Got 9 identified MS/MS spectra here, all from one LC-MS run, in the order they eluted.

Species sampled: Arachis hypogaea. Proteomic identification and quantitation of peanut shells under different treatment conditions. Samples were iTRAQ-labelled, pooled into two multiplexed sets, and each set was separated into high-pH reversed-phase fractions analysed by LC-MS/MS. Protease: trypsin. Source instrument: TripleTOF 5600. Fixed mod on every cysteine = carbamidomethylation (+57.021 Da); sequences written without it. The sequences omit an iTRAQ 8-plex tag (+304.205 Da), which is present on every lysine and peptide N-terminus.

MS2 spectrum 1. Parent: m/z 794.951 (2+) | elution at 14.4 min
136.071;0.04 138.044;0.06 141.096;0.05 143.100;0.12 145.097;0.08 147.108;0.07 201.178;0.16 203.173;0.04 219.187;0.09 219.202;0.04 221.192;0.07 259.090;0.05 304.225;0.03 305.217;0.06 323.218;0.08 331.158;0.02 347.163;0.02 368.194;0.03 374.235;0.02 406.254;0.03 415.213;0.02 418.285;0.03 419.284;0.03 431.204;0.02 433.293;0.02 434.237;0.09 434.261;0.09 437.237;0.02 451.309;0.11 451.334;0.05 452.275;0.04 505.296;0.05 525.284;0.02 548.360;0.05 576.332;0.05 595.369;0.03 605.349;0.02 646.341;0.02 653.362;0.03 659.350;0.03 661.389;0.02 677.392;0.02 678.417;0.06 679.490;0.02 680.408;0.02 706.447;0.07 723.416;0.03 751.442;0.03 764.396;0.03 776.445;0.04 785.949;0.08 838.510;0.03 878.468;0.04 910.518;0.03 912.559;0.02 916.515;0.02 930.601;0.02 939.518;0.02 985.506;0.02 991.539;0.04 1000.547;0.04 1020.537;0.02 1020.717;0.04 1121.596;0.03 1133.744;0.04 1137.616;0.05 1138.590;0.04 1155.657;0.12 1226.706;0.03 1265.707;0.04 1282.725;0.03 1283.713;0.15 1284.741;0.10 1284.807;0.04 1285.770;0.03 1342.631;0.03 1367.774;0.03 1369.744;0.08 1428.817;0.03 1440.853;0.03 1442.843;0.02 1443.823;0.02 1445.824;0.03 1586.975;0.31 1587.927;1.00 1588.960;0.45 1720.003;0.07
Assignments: 912.559 y5+; 1155.657 y8+ +AAT; 434.261 b1+ +E; 505.296 b2+ +A; 576.332 b3+ +A; 764.396 b5+ +TS; 878.468 b6+ +N; 991.539 b7+ +I; 1138.590 b8+ +F; 1121.596 b8-NH3+; 406.254 a1+; 785.949 precursor-H2O++
Putative peptide: EAATSNIFK, probability 90%

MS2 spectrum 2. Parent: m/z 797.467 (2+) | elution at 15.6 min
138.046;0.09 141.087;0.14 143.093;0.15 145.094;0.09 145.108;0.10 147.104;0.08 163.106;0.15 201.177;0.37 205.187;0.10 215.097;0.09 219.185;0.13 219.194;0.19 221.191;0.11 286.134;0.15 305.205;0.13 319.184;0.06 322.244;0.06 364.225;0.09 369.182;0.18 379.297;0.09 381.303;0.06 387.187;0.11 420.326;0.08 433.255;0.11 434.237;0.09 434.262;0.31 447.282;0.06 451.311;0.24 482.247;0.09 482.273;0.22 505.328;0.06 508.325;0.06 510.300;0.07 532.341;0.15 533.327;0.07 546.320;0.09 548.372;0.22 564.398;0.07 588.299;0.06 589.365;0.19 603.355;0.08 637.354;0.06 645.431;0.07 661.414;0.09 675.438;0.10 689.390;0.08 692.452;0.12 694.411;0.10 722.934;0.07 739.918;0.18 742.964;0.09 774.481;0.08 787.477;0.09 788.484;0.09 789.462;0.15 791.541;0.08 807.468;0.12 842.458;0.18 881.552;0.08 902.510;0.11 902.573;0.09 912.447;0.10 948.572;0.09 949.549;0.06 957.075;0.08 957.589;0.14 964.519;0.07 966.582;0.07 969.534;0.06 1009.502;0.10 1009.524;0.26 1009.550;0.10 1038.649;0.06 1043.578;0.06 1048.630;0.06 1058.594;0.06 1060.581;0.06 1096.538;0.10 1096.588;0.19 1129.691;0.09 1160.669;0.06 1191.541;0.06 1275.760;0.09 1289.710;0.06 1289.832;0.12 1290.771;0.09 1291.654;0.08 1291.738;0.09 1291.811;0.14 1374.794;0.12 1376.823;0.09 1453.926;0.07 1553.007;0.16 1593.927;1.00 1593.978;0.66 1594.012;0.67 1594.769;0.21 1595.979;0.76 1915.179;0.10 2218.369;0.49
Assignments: 451.311 y1+ +K; 564.398 y2+ +L; 692.452 y3+ +Q; 949.549 y5+ +CP; 532.341 b2+ +VQ; 645.431 b3+ +I; 902.510 b5+ +CP; 675.438 y3-NH3+; 788.484 precursor-H2O++
Putative peptide: VQICPQLK, probability 90%

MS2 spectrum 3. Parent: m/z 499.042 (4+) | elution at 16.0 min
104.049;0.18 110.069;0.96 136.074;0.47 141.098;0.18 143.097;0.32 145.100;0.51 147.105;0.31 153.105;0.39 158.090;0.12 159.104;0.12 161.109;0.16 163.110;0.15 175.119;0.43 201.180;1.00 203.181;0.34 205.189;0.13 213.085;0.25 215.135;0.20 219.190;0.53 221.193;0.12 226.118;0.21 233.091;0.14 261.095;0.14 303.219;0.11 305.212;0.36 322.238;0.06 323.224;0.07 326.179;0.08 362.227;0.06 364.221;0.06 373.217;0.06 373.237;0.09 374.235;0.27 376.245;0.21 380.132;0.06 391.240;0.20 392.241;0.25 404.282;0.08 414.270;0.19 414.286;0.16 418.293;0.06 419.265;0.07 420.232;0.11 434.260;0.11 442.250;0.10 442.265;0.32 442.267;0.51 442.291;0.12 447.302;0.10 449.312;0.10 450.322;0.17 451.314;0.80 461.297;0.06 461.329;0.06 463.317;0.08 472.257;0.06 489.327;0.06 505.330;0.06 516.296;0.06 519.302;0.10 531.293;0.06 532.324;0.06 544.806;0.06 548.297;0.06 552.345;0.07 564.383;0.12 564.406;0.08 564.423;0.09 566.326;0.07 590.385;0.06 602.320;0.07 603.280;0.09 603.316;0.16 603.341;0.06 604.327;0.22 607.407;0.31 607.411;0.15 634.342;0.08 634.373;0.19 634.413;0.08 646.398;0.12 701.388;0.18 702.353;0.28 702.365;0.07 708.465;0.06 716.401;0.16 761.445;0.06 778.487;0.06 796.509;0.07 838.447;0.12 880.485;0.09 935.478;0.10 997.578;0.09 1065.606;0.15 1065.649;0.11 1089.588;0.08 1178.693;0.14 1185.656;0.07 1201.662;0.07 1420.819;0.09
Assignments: 175.119 y1+ +R; 607.411 y2+ +K; 1065.606 y6+; 1178.693 y7+ +I; 646.398 y8++ +I; 1420.819 y9+ +E; 442.267 b1+ +H; 702.353 b3+ +ME; 158.090 y1-NH3+; 590.385 y2-NH3+; 414.270 a1+; 104.049 Imm-M; 110.069 Imm-H; 305.212 intact tag
Putative peptide: HMEIITEIDKR, probability 99%

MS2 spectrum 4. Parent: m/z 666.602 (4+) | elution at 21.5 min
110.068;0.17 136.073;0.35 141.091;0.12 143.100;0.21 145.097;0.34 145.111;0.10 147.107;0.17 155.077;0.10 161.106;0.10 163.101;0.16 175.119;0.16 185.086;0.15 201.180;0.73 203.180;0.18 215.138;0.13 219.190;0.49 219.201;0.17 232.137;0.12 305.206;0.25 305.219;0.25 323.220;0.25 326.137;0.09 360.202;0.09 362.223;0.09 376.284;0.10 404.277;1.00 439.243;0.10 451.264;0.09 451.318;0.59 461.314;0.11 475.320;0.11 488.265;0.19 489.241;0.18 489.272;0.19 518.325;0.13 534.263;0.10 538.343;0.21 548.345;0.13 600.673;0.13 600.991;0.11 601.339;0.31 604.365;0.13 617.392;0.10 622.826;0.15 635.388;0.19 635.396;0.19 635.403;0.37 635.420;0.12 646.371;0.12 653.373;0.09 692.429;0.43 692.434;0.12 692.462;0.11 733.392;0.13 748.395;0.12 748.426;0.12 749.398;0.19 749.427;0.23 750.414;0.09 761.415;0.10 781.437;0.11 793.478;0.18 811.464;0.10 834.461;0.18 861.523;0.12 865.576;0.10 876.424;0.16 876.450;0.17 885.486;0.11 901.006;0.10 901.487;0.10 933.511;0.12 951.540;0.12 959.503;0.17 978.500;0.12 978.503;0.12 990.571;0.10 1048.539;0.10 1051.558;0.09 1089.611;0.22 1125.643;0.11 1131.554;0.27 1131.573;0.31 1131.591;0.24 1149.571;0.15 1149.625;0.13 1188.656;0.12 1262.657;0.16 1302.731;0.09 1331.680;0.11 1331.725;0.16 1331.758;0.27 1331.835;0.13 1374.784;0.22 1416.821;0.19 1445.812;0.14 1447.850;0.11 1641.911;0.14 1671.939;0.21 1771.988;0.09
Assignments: 451.318 y1+ +K; 538.343 y2+ +S; 635.403 y3+ +P; 692.429 y4+ +G; 793.478 y5+ +T; 951.540 y7+ +GT; 404.277 b1+ +V; 518.325 b2+ +N; 646.371 b3+ +Q; 761.415 b4+ +D; 876.424 b5+ +D; 1048.539 b7+ +TA; 1149.571 b8+ +T; 1262.657 b9+ +L; 617.392 y3-H2O+; 439.243 y6-NH3++; 749.398 y12-NH3++; 885.486 y15-H2O++; 1131.554 b8-H2O+; 376.284 a1+
Putative peptide: VNQDDTATLLYSSGTTGPSK, probability 99%

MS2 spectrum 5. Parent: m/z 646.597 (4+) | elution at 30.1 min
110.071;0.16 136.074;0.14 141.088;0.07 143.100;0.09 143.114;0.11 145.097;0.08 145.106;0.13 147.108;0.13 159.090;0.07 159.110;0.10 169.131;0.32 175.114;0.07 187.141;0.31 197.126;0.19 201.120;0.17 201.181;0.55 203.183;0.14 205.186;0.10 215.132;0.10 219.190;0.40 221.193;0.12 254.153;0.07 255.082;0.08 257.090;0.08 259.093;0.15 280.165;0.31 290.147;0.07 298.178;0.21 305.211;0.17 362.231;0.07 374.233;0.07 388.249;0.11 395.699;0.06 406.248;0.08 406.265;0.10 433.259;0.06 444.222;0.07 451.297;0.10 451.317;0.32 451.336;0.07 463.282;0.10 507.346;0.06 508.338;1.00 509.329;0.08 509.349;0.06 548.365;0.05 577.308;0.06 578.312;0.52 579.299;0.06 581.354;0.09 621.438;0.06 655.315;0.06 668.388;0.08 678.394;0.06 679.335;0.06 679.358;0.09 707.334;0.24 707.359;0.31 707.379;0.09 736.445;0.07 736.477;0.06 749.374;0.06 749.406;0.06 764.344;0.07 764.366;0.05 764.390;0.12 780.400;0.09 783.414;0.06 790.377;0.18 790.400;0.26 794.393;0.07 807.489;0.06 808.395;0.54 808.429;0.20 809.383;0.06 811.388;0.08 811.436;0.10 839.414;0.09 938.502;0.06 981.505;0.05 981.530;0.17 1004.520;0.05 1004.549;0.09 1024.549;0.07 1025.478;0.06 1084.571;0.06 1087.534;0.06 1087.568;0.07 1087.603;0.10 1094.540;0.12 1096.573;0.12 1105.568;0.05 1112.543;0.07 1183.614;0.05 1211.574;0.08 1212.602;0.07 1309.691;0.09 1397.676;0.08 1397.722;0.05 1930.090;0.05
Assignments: 451.317 y1+ +K; 508.338 y2+ +G; 1087.568 y8+; 1004.520 y17++; 1096.573 y19++ +AL; 463.282 b2+ +SA; 981.530 b7+; 548.365 a3+; 136.074 Imm-Y; 305.211 intact tag
Putative peptide: SALAGYNTSILTYGQSGSGK, probability 90%

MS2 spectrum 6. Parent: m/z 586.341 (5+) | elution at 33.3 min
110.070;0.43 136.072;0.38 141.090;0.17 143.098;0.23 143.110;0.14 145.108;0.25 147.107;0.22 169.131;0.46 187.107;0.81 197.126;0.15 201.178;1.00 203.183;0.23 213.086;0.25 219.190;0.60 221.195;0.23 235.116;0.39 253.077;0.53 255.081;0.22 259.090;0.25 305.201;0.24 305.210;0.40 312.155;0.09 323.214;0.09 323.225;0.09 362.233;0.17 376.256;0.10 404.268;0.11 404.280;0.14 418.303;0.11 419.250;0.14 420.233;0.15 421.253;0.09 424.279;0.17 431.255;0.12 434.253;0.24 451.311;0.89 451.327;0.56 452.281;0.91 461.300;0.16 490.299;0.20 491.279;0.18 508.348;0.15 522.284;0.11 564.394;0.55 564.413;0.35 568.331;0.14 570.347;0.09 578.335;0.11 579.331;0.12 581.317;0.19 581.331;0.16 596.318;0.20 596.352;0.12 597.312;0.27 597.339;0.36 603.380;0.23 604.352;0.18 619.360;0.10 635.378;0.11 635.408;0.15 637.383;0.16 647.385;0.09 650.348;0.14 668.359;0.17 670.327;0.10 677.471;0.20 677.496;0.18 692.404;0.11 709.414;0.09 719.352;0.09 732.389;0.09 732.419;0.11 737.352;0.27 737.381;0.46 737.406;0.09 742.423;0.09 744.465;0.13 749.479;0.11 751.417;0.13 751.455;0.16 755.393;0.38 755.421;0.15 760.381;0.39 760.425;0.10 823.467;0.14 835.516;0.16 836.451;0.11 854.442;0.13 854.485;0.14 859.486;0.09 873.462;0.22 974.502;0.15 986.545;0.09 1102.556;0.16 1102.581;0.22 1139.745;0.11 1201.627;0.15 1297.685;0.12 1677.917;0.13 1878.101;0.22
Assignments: 451.311 y1+ +K; 564.394 y2+ +I; 677.496 y3+ +L; 1878.101 y11+; 452.281 b1+ +F; 581.317 b2+ +E; 668.359 b3+ +S; 755.393 b4+ +S; 854.442 b5+ +V; 650.348 b3-H2O+; 737.381 b4-H2O+; 836.451 b5-H2O+; 424.279 a1+; 312.155 int. VPD; 974.502 int. PDVKDD; 305.210 intact tag
Putative peptide: FESSVPVPDVKDDQVLIK, probability 99%

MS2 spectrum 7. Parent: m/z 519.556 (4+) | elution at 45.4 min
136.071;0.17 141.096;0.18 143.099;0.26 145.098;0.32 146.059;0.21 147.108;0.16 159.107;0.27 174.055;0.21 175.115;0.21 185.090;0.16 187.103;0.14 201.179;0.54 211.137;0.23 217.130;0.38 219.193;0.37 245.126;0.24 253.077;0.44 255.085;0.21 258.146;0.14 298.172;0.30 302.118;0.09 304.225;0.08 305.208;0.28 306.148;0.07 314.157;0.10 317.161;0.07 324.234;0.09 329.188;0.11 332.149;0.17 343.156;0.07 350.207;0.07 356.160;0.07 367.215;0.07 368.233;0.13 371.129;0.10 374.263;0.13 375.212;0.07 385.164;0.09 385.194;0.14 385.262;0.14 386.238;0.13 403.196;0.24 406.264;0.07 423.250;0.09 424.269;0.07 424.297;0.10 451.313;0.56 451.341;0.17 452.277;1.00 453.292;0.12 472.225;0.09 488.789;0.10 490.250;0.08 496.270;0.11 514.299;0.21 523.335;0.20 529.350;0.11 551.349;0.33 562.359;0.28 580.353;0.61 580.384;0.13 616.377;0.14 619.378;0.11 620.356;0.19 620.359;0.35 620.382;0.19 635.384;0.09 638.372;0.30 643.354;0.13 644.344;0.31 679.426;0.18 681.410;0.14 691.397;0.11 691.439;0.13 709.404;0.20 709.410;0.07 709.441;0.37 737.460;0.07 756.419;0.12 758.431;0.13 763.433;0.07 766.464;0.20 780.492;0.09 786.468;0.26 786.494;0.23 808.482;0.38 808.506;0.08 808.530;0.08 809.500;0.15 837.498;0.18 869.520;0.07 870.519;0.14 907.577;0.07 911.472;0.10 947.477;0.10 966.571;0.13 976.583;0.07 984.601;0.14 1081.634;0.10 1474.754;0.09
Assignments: 451.313 y1+ +K; 580.353 y2+ +E; 679.426 y3+ +V; 766.464 y4+ +S; 837.498 y5+ +A; 1081.634 y7+ +PF; 452.277 b1+ +F; 551.349 b2+ +V; 638.372 b3+ +S; 709.410 b4+ +A; 808.482 b5+ +V; 562.359 y2-H2O+; 375.212 y4-NH3++; 966.571 y6-H2O+; 620.382 b3-H2O+; 691.397 b4-H2O+; 976.583 b7-H2O+; 780.492 a5+; 403.196 int. SPFA
Putative peptide: FVSAVVSPFASVEK, probability 99%

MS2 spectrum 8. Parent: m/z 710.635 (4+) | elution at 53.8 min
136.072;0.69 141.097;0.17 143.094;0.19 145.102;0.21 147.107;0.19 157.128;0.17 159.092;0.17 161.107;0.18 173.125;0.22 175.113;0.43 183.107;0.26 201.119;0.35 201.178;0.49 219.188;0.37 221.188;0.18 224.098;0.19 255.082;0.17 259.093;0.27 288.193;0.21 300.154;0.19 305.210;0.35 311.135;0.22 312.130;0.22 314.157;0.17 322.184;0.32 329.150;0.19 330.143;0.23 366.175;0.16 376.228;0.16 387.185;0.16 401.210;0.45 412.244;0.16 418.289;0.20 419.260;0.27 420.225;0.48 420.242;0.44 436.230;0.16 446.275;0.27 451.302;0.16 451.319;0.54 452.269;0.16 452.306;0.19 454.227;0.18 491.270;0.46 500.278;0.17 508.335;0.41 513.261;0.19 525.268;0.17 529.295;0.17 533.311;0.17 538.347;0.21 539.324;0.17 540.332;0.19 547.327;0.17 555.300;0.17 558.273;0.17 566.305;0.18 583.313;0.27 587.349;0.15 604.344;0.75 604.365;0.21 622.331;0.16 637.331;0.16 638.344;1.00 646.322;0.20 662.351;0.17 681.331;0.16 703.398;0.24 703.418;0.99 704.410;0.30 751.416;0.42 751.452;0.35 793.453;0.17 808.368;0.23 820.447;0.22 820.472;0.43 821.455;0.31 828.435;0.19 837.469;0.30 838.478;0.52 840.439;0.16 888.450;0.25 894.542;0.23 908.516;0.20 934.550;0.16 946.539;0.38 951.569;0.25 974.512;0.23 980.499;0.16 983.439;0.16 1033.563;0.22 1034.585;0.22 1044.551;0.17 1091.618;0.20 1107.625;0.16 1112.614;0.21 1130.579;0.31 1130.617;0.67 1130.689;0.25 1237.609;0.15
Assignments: 446.275 y4+; 547.327 y5+ +T; 604.344 y6+ +G; 703.418 y7+ +V; 946.539 y10+ +GSV; 1033.563 y11+ +S; 1130.617 y12+ +P; 420.242 b1+ +D; 491.270 b2+ +A; 638.344 b3+ +F; 751.416 b4+ +I; 1112.614 y12-H2O+; 820.447 b5-H2O+; 1091.618 b8-H2O+; 300.154 int. LAD
Putative peptide: DAFISLSATSLADLPSGSVVGTASLR, probability 90%

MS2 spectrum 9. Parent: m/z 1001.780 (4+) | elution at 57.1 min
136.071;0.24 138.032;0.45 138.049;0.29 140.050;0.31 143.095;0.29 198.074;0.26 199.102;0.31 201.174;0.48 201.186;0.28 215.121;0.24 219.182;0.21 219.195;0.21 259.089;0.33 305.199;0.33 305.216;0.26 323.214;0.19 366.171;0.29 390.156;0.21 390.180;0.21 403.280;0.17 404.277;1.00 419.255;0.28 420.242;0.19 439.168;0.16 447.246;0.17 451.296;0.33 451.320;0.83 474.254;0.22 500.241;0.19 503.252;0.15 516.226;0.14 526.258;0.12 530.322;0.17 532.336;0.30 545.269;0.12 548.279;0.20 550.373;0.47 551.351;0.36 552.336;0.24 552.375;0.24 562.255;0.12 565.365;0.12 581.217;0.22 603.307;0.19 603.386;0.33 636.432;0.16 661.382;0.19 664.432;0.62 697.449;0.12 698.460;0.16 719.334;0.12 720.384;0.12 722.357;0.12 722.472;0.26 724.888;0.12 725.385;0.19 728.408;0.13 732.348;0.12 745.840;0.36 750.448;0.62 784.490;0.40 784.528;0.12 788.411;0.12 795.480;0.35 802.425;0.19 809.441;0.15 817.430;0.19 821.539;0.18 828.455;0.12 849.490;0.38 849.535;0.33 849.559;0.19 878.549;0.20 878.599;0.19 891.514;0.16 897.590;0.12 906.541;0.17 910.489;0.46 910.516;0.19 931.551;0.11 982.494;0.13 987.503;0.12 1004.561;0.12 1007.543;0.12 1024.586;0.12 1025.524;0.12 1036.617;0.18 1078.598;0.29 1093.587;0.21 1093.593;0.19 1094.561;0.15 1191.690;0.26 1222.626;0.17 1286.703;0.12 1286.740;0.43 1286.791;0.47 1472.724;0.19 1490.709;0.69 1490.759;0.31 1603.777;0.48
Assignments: 451.320 y1+ +K; 552.375 y2+ +T; 722.472 y4+ +AV; 821.539 y5+ +V; 878.549 y6+ +G; 1036.617 y8+ +SA; 419.255 b1+ +N; 532.336 b2+ +L; 603.386 b3+ +A; 750.448 b4+ +F; 906.541 b6+ +VG
Putative peptide: NLAFVGNGLQELGYTIVSTGGTASALESAGVAVTK, probability 90%